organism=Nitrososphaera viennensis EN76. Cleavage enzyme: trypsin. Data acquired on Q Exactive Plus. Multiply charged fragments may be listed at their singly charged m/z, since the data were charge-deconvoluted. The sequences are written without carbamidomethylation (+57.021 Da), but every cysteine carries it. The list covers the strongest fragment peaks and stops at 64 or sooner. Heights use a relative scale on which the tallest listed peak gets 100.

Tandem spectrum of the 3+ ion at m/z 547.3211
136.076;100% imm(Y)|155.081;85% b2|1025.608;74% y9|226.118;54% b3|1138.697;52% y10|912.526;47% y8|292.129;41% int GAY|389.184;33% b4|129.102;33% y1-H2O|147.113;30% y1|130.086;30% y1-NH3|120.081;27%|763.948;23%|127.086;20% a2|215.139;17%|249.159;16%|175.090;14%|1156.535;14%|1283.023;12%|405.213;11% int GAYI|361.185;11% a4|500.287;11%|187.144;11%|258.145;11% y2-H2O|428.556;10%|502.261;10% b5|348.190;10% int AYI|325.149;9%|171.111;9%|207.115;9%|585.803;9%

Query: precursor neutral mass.
Neutral mass: 1638.941 Da; formula: (m/z − 1.00728) × 3.

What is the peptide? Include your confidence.
PGAYILINIRPGVEK (secure)